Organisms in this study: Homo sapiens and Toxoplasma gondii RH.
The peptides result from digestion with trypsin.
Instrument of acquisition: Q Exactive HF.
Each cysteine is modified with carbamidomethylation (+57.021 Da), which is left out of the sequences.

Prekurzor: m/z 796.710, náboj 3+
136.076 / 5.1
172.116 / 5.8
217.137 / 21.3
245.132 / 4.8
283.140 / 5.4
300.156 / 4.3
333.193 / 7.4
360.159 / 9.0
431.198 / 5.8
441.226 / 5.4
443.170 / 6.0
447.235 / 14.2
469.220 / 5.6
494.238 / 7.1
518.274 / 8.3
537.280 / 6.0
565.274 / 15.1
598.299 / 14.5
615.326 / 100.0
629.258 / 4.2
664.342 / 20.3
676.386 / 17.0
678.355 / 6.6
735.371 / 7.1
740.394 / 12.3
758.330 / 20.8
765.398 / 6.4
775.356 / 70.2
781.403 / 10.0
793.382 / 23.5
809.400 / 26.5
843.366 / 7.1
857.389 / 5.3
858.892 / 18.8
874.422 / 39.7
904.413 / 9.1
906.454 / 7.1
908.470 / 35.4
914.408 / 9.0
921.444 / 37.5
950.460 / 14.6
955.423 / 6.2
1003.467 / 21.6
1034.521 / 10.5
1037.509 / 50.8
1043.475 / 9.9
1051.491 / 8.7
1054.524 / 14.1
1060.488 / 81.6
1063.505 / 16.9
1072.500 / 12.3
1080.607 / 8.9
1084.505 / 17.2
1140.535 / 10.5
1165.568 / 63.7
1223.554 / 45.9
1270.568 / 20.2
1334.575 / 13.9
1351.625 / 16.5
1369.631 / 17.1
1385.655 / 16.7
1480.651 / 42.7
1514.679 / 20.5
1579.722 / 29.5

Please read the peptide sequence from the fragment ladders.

The precursor at m/z 796.710 with charge 3+ has a neutral mass of 2387.108 Da.

y series, C-terminal residue first, counted from water plus a proton (19.018):
y2 333.193: +314.175 = possibly K + W (order not shown)
y3 447.235: +114.042 = N
y4 518.274: +71.039 = A
y5 615.326: +97.052 = P
y6 775.356: +160.030 = C(+57.02)
y7 874.422: +99.066 = V
y8 1003.467: +129.045 = E
y9 1060.488: +57.021 = G
y10 1223.554: +163.066 = Y
y12 1480.651: +257.097 = possibly A + W, or C(+57.02) + P, or E + Q (order not shown)
y13 1579.722: +99.071 = V
The whole peptide (MH+) lies 808.39 above the last y ion, matching an unassigned stretch

Here is the b series, read from the N-terminus and starting from a proton (1.007):
b2 245.132: +244.125 = possibly F + P, or L/I + M (order not shown)
b3 360.159: +115.027 = D
b4 431.198: +71.039 = A
b? 809.400: +378.202 = an unassigned stretch
b? 908.470: +99.070 = V
b? 1037.509: +129.039 = E
b? 1165.568: +128.059 = Q
b? 1385.655: +220.087 = possibly G + Y (order not shown)

The steps fix <gap 244.125>DA<gap 378.202>VEQYGEVCPAN<gap 314.175>, where a mass stands for residues that they leave open.

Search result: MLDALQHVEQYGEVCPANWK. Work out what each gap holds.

Gap 244.125 -> ML (244.125)
Gap 378.202 -> LQH (378.202)
Gap 314.175 -> WK (314.174)
Its calculated mass is 2387.104 Da, and the precursor gives 2387.108.

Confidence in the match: 0.99
Assigned peaks: {"immonium Y": 136.076, "a2": 217.137, "b2": 245.132, "int(PAN)": 283.140, "int(LDA)": 300.156, "y2": 333.193, "b3": 360.159, "b4": 431.198, "int(CPAN)": 443.170, "y3": 447.235, "int(PANW)": 469.220, "int(QHVE)": 494.238, "y4": 518.274, "y5-NH3": 598.299, "y5": 615.326, "y6-NH3": 758.330, "y6": 775.356, "a7": 781.403, "b7": 809.400, "y14(2+)": 858.892, "y7": 874.422, "b8": 908.470, "y15-NH3(2+)": 914.408, "y8": 1003.467, "b9": 1037.509, "y9": 1060.488, "y18(2+)": 1072.500, "b10": 1165.568, "y10": 1223.554, "y11-NH3": 1334.575, "b12": 1385.655, "y12": 1480.651, "y13": 1579.722}